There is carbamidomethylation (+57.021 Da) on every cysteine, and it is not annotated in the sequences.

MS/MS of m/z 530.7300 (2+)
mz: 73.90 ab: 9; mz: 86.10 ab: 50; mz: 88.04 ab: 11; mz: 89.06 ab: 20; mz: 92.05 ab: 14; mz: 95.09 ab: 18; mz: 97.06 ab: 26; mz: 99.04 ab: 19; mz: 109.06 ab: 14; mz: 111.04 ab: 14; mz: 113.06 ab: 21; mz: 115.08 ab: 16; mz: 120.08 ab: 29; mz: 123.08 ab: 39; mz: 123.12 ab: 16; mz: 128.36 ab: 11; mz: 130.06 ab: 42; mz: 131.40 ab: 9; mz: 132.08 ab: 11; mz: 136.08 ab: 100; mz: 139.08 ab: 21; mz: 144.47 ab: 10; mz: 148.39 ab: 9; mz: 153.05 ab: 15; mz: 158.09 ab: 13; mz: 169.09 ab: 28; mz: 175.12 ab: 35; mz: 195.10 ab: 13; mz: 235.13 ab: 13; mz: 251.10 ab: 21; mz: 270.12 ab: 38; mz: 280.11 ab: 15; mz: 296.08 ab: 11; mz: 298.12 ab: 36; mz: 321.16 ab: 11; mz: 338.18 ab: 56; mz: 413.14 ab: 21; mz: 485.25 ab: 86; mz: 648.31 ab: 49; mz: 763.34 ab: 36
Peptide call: [Gln->pyro-Glu]-QWDYFYR, probability 99%
Modifications: cyclisation to pyroglutamate on the N-terminus
Elemental formula: C53H61N11O13
Bond coverage: 5 of 6
Measured neutral mass: 1059.445 Da
Identified fragments: immonium Y = 136.08, y3 = 485.25, y2 = 338.18, y4 = 648.31, a2 = 270.12, b2 = 298.12, y5 = 763.34, y1 = 175.12, immonium F = 120.08, b3 = 413.14, b2-18 = 280.11, y1-17 = 158.09, y2-17 = 321.16, immonium D = 88.04

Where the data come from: The sample: organism: bacterioplankton community (unclassified bacteria); material: seawater, 0.2-3 µm filter fraction (free-living bacteria); setting: coastal North Sea, 1 m depth, spring phytoplankton bloom; time: sampling day 7; time of day: 9 pm (late); fraction: gel slice 20. The protease used was trypsin. The mass spectrometer used was Q Exactive, with HCD as the fragmentation method.